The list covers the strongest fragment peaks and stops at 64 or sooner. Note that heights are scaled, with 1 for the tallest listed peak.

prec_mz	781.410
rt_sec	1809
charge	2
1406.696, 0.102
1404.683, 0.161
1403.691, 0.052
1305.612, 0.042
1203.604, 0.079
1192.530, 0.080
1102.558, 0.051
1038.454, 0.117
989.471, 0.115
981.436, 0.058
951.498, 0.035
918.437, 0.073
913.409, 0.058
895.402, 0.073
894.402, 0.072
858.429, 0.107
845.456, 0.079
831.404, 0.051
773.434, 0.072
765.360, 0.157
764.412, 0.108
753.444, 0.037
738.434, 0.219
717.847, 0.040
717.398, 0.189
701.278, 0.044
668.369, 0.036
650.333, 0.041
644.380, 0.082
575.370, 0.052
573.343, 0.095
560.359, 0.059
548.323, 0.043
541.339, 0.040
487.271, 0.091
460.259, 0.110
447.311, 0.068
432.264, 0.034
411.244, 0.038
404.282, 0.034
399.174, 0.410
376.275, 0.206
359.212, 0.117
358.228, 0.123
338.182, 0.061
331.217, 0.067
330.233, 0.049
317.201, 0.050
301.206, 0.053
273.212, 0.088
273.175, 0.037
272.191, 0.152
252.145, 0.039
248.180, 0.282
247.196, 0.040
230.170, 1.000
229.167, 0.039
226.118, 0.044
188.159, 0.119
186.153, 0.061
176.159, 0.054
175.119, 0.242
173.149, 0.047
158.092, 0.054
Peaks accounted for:
175.119 → y1 +R
831.404 → y10
918.437 → y11 +S
989.471 → y12 +A
1102.558 → y13 +I
1203.604 → y14 +T
359.212 → b1 +[TMT6plex]-E
460.259 → b2 +T
573.343 → b3 +I
644.380 → b4 +A
845.456 → b7 +SGG
158.092 → y1-NH3
331.217 → a1
432.264 → a2
230.170 → intact tag
Proposed peptide: [TMT6plex]-ETIASGGVGGQGGSR - 99%
Modified residues: a TMT 6/10/11-plex tag on the N-terminus
Calculated monoisotopic mass: 1560.8059 Da

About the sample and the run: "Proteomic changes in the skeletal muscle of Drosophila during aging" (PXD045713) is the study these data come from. Source organism: Drosophila melanogaster. Experimental condition: run type: fraction series; strain: w1118; material: thorax (skeletal muscle), male; mixed conditions: age 1 week and 8 weeks; fraction: 6. Digestion: trypsin. Recorded with HCD fragmentation (instrument: Orbitrap Fusion).